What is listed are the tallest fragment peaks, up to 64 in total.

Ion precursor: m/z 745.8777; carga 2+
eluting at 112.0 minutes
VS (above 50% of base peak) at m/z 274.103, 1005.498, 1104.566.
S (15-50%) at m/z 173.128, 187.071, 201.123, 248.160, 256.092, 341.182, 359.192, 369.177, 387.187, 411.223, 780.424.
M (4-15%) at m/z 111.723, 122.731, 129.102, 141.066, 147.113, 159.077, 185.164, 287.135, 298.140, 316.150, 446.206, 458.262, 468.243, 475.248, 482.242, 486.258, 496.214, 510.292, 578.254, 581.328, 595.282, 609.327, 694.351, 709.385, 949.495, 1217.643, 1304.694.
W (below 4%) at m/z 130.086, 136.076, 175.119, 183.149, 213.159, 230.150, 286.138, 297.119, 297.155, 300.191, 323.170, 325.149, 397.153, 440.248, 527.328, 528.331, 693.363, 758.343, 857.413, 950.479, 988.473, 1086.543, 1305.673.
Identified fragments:
ion	m/z
y10	1005.50
y11	1104.57
b3	274.10
y3	411.22
b3-H2O	256.09
b4-H2O	369.18
b4	387.19
b2	187.07
internal SL-CO	173.13
internal SL	201.12
y7	780.42
y2	248.16
a4	359.19
y5	581.33
y4	510.29
y1	147.11
y6	709.39
y12	1217.64
a5	458.26
y12++	609.33
y1-H2O	129.10
b5	486.26
internal LV-CO	185.16
internal DSL	316.15
b5-H2O	468.24
internal DSL-H2O	298.14
y13	1304.69
a2	159.08
Imm-Y	136.08
internal SLV	300.19
y1-NH3	130.09
y10-NH3	988.47
internal VN(-17.03)GA	325.15
internal LV	213.16
internal N(-17.03)GAA	297.12
y2-H2O	230.15
What it could be:
* ADSLVN(-17.03)GAAQAVYTK	70%
Neutral mass: 1489.741 Da

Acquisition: The peptides come from proteins digested with trypsin. The peptide ions were fragmented by HCD; the mass spectrometer was Q Exactive.